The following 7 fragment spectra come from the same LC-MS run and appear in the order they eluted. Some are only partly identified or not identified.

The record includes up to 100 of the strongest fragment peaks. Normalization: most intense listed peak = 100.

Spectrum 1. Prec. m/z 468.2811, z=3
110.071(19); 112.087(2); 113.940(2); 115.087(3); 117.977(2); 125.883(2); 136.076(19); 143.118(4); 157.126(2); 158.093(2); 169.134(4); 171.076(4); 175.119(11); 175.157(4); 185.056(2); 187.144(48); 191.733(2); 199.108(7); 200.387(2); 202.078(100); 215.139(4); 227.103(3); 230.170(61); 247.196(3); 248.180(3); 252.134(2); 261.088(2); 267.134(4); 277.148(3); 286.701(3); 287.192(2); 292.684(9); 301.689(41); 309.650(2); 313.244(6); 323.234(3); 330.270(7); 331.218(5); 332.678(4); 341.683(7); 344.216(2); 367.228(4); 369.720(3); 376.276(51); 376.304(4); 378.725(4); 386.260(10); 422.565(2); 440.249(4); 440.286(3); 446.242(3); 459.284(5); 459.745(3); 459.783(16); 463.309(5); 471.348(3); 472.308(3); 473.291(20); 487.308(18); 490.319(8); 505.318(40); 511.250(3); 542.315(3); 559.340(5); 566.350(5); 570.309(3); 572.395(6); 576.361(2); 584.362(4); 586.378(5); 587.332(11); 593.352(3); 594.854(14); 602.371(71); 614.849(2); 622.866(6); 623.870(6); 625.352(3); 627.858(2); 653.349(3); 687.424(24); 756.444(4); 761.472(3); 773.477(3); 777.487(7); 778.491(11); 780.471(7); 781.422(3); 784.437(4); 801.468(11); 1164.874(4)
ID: TIK[TMT6plex]DNPEK[TMT6plex] [99%]
Molecular formula: C56[13C]8H109N13[15N]2O19
Fragment assignments:
y3: 602.371
tag ion: 230.170
y1: 376.276
a2: 187.144
y3++: 301.689
y2: 505.318
b4: 687.424
int. K[TMT6plex]D: 473.291
y2-H2O: 487.308
y6++: 594.854
b5: 801.468
int. K[TMT6plex]DN: 587.332
y3-H2O++: 292.684
int. PE-CO: 199.108
b3: 572.395
int. IK[TMT6plex]D: 586.378
y3-H2O: 584.362
b2: 215.139
b5-NH3: 784.437
int. PE: 227.103
a5: 773.477
int. IK[TMT6plex]: 471.348
b3++: 286.701
b4++: 344.216

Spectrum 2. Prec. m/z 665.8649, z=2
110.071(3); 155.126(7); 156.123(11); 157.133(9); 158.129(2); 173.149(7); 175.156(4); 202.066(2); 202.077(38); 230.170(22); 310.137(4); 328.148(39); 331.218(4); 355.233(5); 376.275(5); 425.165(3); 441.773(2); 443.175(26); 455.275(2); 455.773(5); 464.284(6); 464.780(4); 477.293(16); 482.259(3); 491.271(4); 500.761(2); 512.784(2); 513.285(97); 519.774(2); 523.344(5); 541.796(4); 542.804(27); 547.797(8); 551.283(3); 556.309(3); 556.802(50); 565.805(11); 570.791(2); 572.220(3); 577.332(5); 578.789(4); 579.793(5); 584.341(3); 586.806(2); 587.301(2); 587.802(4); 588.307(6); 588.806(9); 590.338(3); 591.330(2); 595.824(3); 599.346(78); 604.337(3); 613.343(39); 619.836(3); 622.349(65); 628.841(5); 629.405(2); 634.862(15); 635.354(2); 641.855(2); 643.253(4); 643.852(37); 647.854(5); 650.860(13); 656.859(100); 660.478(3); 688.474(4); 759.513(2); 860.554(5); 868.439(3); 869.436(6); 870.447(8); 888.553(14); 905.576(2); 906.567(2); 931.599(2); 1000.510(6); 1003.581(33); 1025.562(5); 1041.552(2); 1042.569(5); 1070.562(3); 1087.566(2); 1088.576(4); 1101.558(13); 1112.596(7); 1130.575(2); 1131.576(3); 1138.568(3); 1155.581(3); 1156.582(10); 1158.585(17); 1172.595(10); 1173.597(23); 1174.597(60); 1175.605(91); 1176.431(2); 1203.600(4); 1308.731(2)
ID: [TMT6plex]-TK[TMT6plex]AEDSLS plus a sodium ion in place of a proton (+21.982 Da), site not determined [90%]
Fragment assignments:
parent-H2O++: 656.859
b5++: 513.285
b6++: 556.802
b7++: 613.343
y4: 443.175
tag ion: 230.170
b4: 888.553
b6-H2O++: 547.797
b6: 1112.596
y7: 1000.510
b5: 1025.562
b1: 331.218
b2: 688.474
y6: 643.253
y4-H2O: 425.165
y5: 572.220
a2: 660.478
b7-H2O++: 604.337
y7++: 500.761
b3: 759.513

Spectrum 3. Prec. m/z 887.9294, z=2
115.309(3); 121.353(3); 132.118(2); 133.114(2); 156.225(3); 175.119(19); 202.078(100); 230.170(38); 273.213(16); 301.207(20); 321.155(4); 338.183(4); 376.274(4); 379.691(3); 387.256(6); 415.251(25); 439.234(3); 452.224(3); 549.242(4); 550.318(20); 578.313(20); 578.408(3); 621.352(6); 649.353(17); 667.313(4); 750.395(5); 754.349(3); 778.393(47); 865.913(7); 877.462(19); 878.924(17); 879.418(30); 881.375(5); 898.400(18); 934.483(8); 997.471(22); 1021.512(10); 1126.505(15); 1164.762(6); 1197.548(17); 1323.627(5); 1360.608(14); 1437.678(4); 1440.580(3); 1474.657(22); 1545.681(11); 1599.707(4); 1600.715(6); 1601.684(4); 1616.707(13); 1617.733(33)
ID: no confident match

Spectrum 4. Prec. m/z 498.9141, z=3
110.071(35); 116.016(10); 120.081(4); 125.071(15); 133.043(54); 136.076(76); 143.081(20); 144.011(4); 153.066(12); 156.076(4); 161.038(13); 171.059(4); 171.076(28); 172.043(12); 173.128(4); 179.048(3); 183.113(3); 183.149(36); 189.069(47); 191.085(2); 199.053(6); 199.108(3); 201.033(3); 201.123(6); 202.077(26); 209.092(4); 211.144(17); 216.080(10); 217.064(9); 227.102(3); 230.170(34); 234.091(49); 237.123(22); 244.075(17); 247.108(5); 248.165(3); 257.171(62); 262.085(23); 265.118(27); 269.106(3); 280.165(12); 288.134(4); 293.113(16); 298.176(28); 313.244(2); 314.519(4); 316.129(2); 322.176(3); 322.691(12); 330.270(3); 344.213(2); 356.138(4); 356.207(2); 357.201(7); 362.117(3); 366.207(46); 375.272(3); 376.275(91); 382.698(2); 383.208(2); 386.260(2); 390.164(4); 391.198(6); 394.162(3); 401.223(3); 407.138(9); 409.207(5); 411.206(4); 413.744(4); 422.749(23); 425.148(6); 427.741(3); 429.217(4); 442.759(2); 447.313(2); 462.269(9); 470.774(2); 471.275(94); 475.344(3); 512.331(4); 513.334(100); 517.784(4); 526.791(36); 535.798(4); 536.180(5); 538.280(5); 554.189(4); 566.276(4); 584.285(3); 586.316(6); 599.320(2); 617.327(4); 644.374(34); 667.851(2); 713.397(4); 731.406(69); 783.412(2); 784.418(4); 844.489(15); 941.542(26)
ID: C[Carbamidomethyl]TYEPLSMHK[TMT6plex] [99%]
Molecular formula: C62[13C]4H104N15[15N]O19S2
Fragment assignments:
y2: 513.334
y6++: 471.275
y1: 376.275
Imm-Y: 136.076
y4: 731.406
y2++: 257.171
a1: 133.043
a2: 234.091
y4++: 366.207
int. PL-CO: 183.149
y7-H2O++: 526.791
Imm-H: 110.071
tag ion: 230.170
y3: 644.374
int. PLS: 298.176
int. TY: 265.118
y6: 941.542
y5++: 422.749
b2: 262.085
int. TY-CO: 237.123
int. PL: 211.144
b2-H2O: 244.075
int. YE: 293.113
y5: 844.489
int. PLS-H2O: 280.165
y3++: 322.691
y6-H2O++: 462.269
b3-H2O: 407.138
y4-H2O++: 357.201
int. LS: 201.123
b3: 425.148
b4-H2O: 536.180
int. TY-H2O: 247.108
y4-H2O: 713.397
int. EP-H2O: 209.092
int. PLSM: 429.217
y5-H2O++: 413.744
int. PLSMH: 566.276
b4: 554.189
y7++: 535.798
int. YEP: 390.164
int. LS-CO: 173.128
y8++: 617.327
int. SMH: 356.138
int. EP-CO: 199.108
int. TYE: 394.162
int. LS-H2O: 183.113
int. MH: 269.106
int. EP: 227.102
y9++: 667.851

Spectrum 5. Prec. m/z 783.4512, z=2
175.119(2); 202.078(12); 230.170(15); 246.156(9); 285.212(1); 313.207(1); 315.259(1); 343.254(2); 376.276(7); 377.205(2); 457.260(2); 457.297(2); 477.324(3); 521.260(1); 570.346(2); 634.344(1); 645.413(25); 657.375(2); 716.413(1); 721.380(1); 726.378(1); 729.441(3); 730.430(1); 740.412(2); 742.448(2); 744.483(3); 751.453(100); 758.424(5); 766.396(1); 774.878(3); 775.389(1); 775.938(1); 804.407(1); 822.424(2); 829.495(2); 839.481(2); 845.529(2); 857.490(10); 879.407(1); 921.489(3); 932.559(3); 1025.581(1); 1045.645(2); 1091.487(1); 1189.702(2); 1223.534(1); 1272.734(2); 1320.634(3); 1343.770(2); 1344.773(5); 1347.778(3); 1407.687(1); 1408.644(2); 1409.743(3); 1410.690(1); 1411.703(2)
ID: [TMT6plex]-M[Oxidation]GSLSTVPATK[TMT6plex] [99%]
Molecular formula: C62[13C]8H122N14[15N]2O21S | Cleavage: one end was not made by the enzyme
Fragment assignments:
parent-CH4SO++: 751.453
y4: 645.413
tag ion: 230.170
b7-CH4SO: 857.490
y1: 376.276
b6-CH4SO: 758.424
y5: 744.483
y2: 477.324
y7: 932.559
b7: 921.489
b5-CH4SO: 657.375
y6: 845.529
y10: 1189.702
b1: 377.205
b6: 822.424
b4-CH4SO: 570.346
b3-CH4SO: 457.260
y8: 1045.645
b6-H2O: 804.407
b9-CH4SO: 1025.581
b4: 634.344
b5: 721.380
b3: 521.260

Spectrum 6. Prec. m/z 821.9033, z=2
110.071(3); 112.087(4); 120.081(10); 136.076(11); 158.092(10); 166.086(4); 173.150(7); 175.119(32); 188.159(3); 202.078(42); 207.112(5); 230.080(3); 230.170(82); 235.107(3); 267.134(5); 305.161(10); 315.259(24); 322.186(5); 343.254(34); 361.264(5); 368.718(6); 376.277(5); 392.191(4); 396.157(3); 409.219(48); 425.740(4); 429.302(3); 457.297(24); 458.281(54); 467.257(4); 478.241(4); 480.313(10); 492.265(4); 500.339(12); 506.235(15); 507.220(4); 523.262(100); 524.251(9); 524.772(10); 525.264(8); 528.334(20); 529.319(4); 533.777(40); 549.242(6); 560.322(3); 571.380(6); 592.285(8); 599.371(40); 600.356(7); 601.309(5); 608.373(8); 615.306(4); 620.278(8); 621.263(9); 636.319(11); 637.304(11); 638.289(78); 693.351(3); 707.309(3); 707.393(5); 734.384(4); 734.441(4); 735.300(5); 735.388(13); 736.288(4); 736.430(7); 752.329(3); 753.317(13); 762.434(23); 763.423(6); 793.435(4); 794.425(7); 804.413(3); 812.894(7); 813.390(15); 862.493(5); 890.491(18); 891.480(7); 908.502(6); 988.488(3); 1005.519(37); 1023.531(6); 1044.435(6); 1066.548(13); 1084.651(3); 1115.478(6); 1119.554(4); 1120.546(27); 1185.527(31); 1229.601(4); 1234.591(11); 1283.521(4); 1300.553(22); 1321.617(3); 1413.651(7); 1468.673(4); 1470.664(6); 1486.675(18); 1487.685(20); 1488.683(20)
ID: [TMT6plex]-LNAAYQN[Deamidated]N[Deamidated]NSFR [55%]; else [TMT6plex]-LNAAYQN[Deamidated]NN[Deamidated]SFR [40%]
Same sequence; the site is what is uncertain.
Fragment assignments for the leading candidate:
y4: 523.262
tag ion: 230.170
y5: 638.289
y3: 409.219
b4: 599.371
b7: 1005.519
b1: 343.254
y1: 175.119
b8: 1120.546
a1: 315.259
b2: 457.297
b5: 762.434
y11: 1300.553
b3: 528.334
b6: 890.491
y4-NH3: 506.235
parent-NH3++: 813.390
y6: 753.317
a3: 500.339
b9: 1234.591
Imm-Y: 136.076
Imm-F: 120.081
y1-NH3: 158.092
y2-NH3: 305.161
y5-NH3: 621.263
y5-H2O: 620.278
parent-H2O++: 812.894
a4: 571.380
y8: 1044.435
y9: 1115.478
y2: 322.186
y6-H2O: 735.300
int. AY-CO: 207.112
a6: 862.493
y11-NH3: 1283.521
y6-NH3: 736.288
Imm-R-NH3: 112.087
y3-NH3: 392.191
a5: 734.441
a2: 429.302
b10: 1321.617
int. AY: 235.107
b7-NH3: 988.488

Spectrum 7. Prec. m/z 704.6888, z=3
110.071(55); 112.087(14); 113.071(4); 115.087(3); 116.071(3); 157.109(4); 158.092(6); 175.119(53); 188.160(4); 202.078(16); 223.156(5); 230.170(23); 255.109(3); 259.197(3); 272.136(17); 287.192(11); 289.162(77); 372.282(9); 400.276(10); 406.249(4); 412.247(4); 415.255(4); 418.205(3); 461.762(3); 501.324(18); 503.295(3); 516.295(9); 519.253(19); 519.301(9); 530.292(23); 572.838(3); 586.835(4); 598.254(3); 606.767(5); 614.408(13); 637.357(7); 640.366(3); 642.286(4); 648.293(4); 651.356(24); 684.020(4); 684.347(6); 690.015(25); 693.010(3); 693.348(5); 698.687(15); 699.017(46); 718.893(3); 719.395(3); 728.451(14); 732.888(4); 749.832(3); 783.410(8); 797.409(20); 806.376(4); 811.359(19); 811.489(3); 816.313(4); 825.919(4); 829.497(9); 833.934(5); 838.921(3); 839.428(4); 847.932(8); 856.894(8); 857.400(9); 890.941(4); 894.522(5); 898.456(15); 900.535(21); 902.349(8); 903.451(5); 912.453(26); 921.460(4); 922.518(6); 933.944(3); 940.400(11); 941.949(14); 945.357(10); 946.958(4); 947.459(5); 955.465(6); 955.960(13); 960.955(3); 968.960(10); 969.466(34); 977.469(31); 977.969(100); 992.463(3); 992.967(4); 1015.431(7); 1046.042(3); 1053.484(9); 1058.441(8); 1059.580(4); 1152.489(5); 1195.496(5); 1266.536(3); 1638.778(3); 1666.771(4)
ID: unknown

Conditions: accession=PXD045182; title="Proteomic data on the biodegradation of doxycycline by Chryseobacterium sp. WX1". The analysed material came from Chryseobacterium sp. P567. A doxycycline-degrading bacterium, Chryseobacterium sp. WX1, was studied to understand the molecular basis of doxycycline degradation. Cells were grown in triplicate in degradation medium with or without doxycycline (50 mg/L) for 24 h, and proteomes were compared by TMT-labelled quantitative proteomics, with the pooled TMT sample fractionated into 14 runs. The sample: strain: WX1; material: cells; time: 24 h; medium: doxycycline degradation medium. Digestion protease: trypsin. Peptides were fragmented with HCD and the spectra were recorded on Orbitrap Exploris 480.